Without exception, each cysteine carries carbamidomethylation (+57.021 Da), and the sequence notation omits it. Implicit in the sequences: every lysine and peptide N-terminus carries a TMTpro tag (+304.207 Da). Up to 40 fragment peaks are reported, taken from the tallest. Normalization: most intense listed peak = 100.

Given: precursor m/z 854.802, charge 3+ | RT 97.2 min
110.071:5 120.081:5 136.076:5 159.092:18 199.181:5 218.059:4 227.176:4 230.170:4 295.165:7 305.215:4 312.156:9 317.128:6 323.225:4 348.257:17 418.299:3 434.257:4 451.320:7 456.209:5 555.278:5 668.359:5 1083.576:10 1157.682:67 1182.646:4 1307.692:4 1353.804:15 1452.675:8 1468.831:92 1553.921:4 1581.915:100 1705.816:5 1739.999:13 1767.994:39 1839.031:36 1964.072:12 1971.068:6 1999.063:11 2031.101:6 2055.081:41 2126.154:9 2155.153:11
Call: EAYGKPVDIWACGVILY
Confidence in the match: secure
Mods: only the fixed ones | Calculated mass: 2561.3849 Da | Explained intensity: 76% | Protein match: Calcium/calmodulin-dependent protein kinase type II subunit beta (Camk2b, P08413) | Neutral mass: 2561.384 Da | Residues whose order the peaks leave open: A2-Y3, G4-K5, P6-V7, G13-V14, L16-Y17
Peak assignments: 136.076 is imm Y | 159.092 is imm W | 199.181 is internal IL-CO | 218.059 is internal CG | 227.176 is internal IL | 295.165 is y2 | 305.215 is cleaved tag | 312.156 is internal PVD | 317.128 is internal CGV | 434.257 is b1 | 668.359 is b3 | 1157.682 is b5 | 1182.646 is b16-NH3^2 | 1353.804 is b7 | 1468.831 is b8 | 1553.921 is a9 | 1581.915 is b9 | 1739.999 is a10 | 1767.994 is b10 | 1839.031 is b11 | 1971.068 is a12 | 1999.063 is b12 | 2155.153 is b14

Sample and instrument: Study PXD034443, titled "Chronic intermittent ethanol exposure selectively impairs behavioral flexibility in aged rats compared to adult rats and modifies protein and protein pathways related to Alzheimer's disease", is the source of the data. The sample was prepared from Rattus norvegicus. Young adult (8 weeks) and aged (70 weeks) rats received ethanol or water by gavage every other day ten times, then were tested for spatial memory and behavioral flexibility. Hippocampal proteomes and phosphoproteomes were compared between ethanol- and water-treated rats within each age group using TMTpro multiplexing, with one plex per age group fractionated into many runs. For digestion, trypsin was used. Recorded on Q Exactive HF.